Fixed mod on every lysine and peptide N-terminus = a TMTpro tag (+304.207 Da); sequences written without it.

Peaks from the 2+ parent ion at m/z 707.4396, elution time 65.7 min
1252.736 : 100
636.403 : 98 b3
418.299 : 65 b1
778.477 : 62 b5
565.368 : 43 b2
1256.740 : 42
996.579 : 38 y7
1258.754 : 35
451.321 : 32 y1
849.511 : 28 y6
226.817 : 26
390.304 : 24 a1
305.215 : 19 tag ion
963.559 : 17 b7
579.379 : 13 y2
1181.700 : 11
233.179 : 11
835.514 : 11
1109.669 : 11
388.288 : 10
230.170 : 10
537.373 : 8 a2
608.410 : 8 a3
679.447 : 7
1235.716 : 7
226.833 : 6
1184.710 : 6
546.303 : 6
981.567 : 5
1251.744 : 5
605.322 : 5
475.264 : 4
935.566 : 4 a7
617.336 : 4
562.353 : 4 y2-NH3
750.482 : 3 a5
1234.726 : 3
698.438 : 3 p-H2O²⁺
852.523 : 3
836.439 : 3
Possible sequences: {"LFAAAGQK": "99%"}
Modifications: only the fixed ones; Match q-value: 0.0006; Neutral mass: 1412.865 Da

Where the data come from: Protease used: trypsin. The experiment used Orbitrap Fusion Lumos as its mass spectrometer.